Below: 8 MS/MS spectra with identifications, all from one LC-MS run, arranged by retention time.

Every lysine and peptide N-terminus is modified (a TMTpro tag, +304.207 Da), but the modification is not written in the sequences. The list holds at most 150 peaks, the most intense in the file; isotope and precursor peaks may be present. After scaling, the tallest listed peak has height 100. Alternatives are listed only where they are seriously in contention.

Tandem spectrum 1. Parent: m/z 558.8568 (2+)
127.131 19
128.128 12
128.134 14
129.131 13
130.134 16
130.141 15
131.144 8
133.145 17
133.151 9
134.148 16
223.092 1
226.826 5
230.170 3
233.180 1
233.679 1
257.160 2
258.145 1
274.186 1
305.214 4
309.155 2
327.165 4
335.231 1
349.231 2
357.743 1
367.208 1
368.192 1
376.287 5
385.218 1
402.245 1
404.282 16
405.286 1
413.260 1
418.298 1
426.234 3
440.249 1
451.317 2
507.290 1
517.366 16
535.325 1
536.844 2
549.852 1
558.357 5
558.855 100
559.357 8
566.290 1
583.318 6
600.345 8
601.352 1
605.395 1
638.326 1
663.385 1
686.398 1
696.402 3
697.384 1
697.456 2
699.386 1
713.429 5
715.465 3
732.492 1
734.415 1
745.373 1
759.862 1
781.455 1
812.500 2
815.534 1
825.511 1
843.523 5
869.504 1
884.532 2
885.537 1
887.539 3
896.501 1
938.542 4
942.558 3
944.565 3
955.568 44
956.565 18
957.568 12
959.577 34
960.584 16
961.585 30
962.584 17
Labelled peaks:
274.186	y2 +VR
402.245	y3 +Q
600.345	y5 +PT
713.429	y6 +L
404.282	b1 +V
517.366	b2 +L
715.465	b4 +PT
843.523	b5 +Q
257.160	y2-17
385.218	y3-17
583.318	y5-17
696.402	y6-17
697.456	b4-18
825.511	b5-18
376.287	a1
815.534	a5
549.852	precursor-18^2
558.855	precursor^2
309.155	PTQ-18 internal
327.165	PTQ internal
426.234	PTQV internal
440.249	LPTQ internal
305.214	tag ion
127.131	reporter
128.128	reporter
128.134	reporter
129.131	reporter
130.134	reporter
130.141	reporter
131.144	reporter
133.145	reporter
133.151	reporter
134.148	reporter
405.286	b1 M+1
559.357	precursor^2 M+1
601.352	y5 M+1
Match: VLPTQVR
Posterior probability: 95%
Theoretical neutral mass: 1115.6987 Da; Bonds covered: 4 of 6; Source protein: AroE protein (aroE, Q6MMW5); Location: 67-73

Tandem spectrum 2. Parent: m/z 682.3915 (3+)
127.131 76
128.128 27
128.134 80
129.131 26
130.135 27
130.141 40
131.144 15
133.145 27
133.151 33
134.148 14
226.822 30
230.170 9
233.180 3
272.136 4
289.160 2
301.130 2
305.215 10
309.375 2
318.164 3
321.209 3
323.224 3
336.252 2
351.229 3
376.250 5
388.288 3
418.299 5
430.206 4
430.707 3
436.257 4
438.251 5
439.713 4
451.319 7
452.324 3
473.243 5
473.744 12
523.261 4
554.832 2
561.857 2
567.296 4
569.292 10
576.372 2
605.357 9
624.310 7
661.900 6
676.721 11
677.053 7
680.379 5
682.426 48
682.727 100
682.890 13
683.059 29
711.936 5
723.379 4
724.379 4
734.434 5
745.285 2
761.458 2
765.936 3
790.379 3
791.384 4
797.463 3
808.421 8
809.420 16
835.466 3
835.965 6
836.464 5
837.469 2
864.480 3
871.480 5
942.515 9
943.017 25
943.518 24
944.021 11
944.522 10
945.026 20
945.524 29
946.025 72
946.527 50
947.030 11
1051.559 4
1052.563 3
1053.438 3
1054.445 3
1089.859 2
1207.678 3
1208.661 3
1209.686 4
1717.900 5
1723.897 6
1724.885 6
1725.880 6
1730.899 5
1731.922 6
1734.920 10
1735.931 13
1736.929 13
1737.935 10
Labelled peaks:
289.160	y2 +NR
523.261	y4 +SF
624.310	y5 +T
723.379	y6 +V
1051.559	y9 +NTI
835.466	y12^2 +GEK
376.250	b1 +A
554.832	b5^2
605.357	b6^2 +T
661.900	b7^2 +I
272.136	y2-17
676.721	precursor-17^3
305.215	tag ion
127.131	reporter
128.128	reporter
128.134	reporter
129.131	reporter
130.135	reporter
130.141	reporter
131.144	reporter
133.145	reporter
133.151	reporter
134.148	reporter
677.053	precursor-17^3 M+1
1052.563	y9 M+1
Match: AGEKNTIVTSFNR
Posterior probability: 90%
Theoretical neutral mass: 2044.1562 Da; Bonds covered: 8 of 12; Source protein: Aconitate hydratase A (leuC, Q6MJJ3); Location: 439-451

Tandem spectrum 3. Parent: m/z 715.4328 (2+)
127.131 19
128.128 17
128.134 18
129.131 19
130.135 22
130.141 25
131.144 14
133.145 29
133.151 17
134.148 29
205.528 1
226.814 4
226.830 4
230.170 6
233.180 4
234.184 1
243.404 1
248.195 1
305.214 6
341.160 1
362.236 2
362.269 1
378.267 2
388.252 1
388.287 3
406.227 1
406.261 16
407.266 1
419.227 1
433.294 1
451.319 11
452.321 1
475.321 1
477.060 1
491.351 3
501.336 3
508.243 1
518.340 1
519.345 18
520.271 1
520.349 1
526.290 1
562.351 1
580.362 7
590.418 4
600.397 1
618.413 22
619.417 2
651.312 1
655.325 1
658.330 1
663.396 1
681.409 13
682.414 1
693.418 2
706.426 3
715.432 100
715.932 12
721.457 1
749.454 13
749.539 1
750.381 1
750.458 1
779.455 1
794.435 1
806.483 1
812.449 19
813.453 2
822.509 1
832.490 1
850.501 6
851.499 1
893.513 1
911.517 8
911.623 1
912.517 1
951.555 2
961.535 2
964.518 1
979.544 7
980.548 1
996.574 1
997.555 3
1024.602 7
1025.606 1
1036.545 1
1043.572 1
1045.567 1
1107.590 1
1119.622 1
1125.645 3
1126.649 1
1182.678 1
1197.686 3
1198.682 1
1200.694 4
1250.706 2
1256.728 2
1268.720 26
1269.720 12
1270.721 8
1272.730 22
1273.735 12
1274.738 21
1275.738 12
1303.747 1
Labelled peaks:
451.319	y1 +K
580.362	y2 +E
681.409	y3 +T
812.449	y4 +M
911.517	y5 +V
1024.602	y6 +L
406.261	b1 +T
519.345	b2 +L
618.413	b3 +V
749.454	b4 +M
850.501	b5 +T
979.544	b6 +E
562.351	y2-18
663.396	y3-18
794.435	y4-18
893.513	y5-18
501.336	b2-18
600.397	b3-18
832.490	b5-18
961.535	b6-18
378.267	a1
491.351	a2
590.418	a3
721.457	a4
822.509	a5
951.555	a6
706.426	precursor-18^2
715.432	precursor^2
305.214	tag ion
127.131	reporter
128.128	reporter
128.134	reporter
129.131	reporter
130.135	reporter
130.141	reporter
131.144	reporter
133.145	reporter
133.151	reporter
134.148	reporter
407.266	b1 M+1
452.321	y1 M+1
520.349	b2 M+1
619.417	b3 M+1
682.414	y3 M+1
715.932	precursor^2 M+1
750.458	b4 M+1
813.453	y4 M+1
851.499	b5 M+1
912.517	y5 M+1
980.548	b6 M+1
1025.606	y6 M+1
Match: TLVMTEK
Posterior probability: 99%
Theoretical neutral mass: 1428.8507 Da; Bonds covered: 6 of 6; Source protein: Putative solute-binding periplasmic protein of ABC transport (ssuA, Q6MJM3); Location: 231-237

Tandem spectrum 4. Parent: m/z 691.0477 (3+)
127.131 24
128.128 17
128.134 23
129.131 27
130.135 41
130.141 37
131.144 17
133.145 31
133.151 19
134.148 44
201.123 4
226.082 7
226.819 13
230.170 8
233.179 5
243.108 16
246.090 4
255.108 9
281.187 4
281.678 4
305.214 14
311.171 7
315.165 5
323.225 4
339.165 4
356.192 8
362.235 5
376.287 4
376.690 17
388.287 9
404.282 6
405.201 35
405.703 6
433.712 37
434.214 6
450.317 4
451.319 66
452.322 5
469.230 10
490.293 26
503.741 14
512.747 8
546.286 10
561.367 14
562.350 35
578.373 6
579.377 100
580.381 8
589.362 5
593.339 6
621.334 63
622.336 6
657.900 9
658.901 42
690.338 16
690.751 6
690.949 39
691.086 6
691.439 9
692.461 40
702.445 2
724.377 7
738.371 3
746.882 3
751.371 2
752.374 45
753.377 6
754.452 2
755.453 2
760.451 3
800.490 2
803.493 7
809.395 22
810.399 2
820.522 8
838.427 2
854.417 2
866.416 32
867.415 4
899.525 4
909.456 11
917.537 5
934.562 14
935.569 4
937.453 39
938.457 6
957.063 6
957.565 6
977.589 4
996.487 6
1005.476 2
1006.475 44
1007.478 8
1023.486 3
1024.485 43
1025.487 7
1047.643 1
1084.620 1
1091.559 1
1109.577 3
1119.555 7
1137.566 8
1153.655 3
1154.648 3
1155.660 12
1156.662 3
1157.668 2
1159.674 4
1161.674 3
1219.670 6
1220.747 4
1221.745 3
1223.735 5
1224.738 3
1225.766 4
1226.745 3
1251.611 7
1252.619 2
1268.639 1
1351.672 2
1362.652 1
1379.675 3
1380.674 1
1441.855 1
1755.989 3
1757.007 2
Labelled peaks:
451.319	y1 +K
579.377	y2 +Q
820.522	y4 +QI
934.562	y5 +N
1047.643	y6 +I
362.235	b1 +G
490.293	b2 +Q
621.334	b3 +M
752.374	b4 +M
809.395	b5 +G
866.416	b6 +G
937.453	b7 +A
1024.485	b8 +S
1137.566	b9 +I
1251.611	b10 +N
1379.675	b11 +Q
561.367	y2-18
562.350	y2-17
281.678	y2-17^2
803.493	y4-17
917.537	y5-17
1006.475	b8-18
1119.555	b9-18
1362.652	b11-17
593.339	a3
724.377	a4
838.427	a6
909.456	a7
996.487	a8
1109.577	a9
1351.672	a11
201.123	SI internal
243.108	NQ internal
246.090	MGG internal
315.165	SIN internal
356.192	INQ internal
305.214	tag ion
127.131	reporter
128.128	reporter
128.134	reporter
129.131	reporter
130.135	reporter
130.141	reporter
131.144	reporter
133.145	reporter
133.151	reporter
134.148	reporter
452.322	y1 M+1
580.381	y2 M+1
622.336	b3 M+1
753.377	b4 M+1
810.399	b5 M+1
867.415	b6 M+1
935.569	y5 M+1
938.457	b7 M+1
1007.478	b8-18 M+1
1025.487	b8 M+1
1252.619	b10 M+1
1380.674	b11 M+1
Match: GQMMGGASINQIQK
Posterior probability: 99%
Theoretical neutral mass: 2070.1211 Da; Bonds covered: 13 of 13; Source protein: Thiol:disulfide interchange protein (dsbD, Q6MIB0); Location: 525-538

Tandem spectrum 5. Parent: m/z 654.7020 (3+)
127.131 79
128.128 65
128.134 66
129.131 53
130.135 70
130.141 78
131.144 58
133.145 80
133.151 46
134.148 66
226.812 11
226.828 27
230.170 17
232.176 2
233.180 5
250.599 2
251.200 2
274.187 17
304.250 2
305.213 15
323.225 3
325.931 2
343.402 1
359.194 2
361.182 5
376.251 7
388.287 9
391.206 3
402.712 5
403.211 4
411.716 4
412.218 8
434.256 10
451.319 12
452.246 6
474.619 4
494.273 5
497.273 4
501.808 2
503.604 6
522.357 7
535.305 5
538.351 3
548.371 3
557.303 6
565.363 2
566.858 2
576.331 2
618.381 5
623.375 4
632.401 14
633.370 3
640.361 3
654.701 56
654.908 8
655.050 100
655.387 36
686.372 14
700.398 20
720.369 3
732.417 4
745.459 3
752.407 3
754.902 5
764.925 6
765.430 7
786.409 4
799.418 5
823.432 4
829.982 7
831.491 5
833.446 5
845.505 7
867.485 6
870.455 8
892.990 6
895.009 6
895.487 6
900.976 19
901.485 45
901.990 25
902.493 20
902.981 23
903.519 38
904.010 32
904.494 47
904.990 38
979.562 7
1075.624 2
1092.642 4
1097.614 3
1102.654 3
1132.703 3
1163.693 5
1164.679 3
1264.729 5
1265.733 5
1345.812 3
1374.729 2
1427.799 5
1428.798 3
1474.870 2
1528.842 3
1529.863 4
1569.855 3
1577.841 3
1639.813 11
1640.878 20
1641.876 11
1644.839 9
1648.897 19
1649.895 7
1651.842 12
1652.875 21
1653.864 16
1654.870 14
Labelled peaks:
361.182	y3 +GER
979.562	y5 +WK
1092.642	y6 +I
1163.693	y7 +A
1264.729	y8 +T
1427.799	y9 +Y
1528.842	y10 +T
764.925	y10^2
434.256	b1 +E
535.305	b2 +T
799.418	b4 +YT
870.455	b5 +A
829.982	b9^2
1075.624	y6-17
654.701	precursor^3
305.213	tag ion
127.131	reporter
128.128	reporter
128.134	reporter
129.131	reporter
130.135	reporter
130.141	reporter
131.144	reporter
133.145	reporter
133.151	reporter
134.148	reporter
765.430	y10^2 M+1
1265.733	y8 M+1
1428.798	y9 M+1
Match: ETYTAIWKGER
Posterior probability: 90%
Theoretical neutral mass: 1961.0868 Da; Bonds covered: 8 of 10; Source protein: RNA polymerase sigma factor SigA (rpoD, Q6MR57); Location: 356-366

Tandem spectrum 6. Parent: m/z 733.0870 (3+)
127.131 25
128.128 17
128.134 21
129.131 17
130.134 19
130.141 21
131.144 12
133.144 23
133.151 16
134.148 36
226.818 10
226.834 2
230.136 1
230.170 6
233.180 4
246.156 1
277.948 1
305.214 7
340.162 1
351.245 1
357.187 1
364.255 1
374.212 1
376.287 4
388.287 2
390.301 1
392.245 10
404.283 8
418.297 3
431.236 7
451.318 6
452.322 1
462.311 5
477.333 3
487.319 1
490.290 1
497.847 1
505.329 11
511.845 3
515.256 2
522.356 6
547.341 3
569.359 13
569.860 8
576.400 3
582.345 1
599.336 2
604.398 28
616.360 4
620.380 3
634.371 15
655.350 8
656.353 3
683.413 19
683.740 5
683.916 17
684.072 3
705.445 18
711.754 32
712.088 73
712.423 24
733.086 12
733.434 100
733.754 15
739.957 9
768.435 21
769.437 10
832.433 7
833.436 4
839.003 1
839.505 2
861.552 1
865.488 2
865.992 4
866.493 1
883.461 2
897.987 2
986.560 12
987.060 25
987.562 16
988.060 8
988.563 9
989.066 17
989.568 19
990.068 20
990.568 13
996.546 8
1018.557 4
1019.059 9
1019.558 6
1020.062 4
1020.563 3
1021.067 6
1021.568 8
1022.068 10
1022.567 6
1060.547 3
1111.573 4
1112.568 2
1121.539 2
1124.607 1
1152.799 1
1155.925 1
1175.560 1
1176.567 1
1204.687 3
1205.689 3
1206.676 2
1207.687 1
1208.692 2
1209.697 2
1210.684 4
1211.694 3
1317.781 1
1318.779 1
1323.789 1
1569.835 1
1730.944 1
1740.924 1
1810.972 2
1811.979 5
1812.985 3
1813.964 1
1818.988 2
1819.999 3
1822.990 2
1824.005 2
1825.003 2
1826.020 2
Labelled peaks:
246.156	y2 +AR
374.212	y3 +Q
832.433	y7
1060.547	y9 +LD
1175.560	y10 +D
404.283	b1 +V
462.311	b3^2 +SK
511.845	b4^2 +V
569.359	b5^2 +D
683.413	b7^2 +LD
739.957	b8^2 +L
839.003	b10^2 +PT
357.187	y3-17
655.350	y6-64
768.435	y7-64
883.461	y8-64
996.546	y9-64
1111.573	y10-64
376.287	a1
711.754	precursor-64^3
733.086	precursor^3
305.214	tag ion
127.131	reporter
128.128	reporter
128.134	reporter
129.131	reporter
130.134	reporter
130.141	reporter
131.144	reporter
133.144	reporter
133.151	reporter
134.148	reporter
569.860	b5^2 M+1
656.353	y6-64 M+1
683.916	b7^2 M+1
712.088	precursor-64^3 M+1
712.423	precursor-64^3 M+2
769.437	y7-64 M+1
833.436	y7 M+1
839.505	b10^2 M+1
1112.568	y10-64 M+1
1176.567	y10 M+1
Match: VSKVDLDLPTM(ox)QAR
Posterior probability: 90%
Theoretical neutral mass: 2196.2433 Da; Bonds covered: 9 of 13; Source protein: Dihydrolipoyl dehydrogenase (lpdA, Q6MJP0); Location: 76-89

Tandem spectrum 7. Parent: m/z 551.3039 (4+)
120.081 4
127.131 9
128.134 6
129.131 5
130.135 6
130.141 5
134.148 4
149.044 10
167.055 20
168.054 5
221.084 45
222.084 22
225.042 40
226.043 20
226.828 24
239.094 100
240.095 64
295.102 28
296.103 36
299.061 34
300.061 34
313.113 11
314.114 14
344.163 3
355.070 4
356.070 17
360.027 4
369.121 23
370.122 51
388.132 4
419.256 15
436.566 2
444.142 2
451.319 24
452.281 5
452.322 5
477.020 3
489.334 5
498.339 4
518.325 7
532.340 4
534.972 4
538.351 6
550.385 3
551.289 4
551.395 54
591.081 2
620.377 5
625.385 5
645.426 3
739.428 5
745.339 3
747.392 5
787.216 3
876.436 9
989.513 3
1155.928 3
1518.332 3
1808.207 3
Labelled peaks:
451.319	y1 +K
538.351	y2 +S
625.385	y3 +S
739.428	y4 +N
419.256	b1 +N
518.325	b2 +V
747.392	b4 +ND
876.436	b5 +E
989.513	b6 +L
127.131	reporter
128.134	reporter
129.131	reporter
130.135	reporter
130.141	reporter
134.148	reporter
452.322	y1 M+1
Match: NVNDELM(ox)TLLNSSK
Posterior probability: 90%
Theoretical neutral mass: 2201.1859 Da; Bonds covered: 9 of 13; Source protein: Iron-containing redox enzyme family protein (Bd2464, Q6MKD5); Location: 6-19

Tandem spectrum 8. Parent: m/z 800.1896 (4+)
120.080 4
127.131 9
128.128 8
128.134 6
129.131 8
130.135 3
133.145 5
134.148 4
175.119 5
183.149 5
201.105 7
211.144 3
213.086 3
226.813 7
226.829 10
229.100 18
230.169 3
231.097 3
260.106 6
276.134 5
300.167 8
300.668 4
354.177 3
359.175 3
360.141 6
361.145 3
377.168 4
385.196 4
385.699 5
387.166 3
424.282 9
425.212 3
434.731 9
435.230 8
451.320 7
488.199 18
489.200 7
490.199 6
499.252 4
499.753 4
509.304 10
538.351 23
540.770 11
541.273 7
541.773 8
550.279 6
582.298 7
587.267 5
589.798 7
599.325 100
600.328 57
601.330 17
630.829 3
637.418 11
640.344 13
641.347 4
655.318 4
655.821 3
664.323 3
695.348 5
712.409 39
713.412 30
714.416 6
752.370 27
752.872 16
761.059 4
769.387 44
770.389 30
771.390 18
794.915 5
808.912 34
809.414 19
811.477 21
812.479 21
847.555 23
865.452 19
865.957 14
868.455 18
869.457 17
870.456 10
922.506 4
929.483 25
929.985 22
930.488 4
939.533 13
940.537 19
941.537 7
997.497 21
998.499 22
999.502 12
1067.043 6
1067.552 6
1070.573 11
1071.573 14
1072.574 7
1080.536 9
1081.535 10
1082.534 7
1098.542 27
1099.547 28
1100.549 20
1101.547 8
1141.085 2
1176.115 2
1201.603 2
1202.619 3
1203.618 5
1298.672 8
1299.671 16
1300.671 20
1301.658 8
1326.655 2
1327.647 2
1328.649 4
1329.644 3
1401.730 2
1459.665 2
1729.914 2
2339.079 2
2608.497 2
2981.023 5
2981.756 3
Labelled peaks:
451.320	y1 +K
538.351	y2 +S
637.418	y3 +V
847.555	y5 +PL
424.282	y5^2
922.506	y22^3
630.829	b10^2
695.348	b11^2 +E
752.370	b12^2 +N
808.912	b13^2 +L
1729.914	b14 +I
865.452	b14^2
929.483	b15^2 +Q
1067.043	b17^2 +FQ
120.080	imm(F)
127.131	reporter
128.128	reporter
128.134	reporter
129.131	reporter
130.135	reporter
133.145	reporter
134.148	reporter
752.872	b12^2 M+1
809.414	b13^2 M+1
865.957	b14^2 M+1
929.985	b15^2 M+1
930.488	b15^2 M+2
1067.552	b17^2 M+1
Match: AGAGIARDEDENLIQFQFAPLVSK
Posterior probability: 99%
Theoretical neutral mass: 3196.7378 Da; Bonds covered: 12 of 23; Source protein: Transporter (Bd1738, Q6MM98); Location: 102-125

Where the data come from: Sampled organism(s): Bdellovibrio bacteriovorus HD100. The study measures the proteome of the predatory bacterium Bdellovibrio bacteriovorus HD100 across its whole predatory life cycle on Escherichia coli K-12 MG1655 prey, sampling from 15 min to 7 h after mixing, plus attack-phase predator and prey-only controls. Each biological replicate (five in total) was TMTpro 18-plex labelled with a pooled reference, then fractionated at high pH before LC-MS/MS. Proteins were subjected to digestion with trypsin. Spectrometer: Orbitrap Fusion Lumos.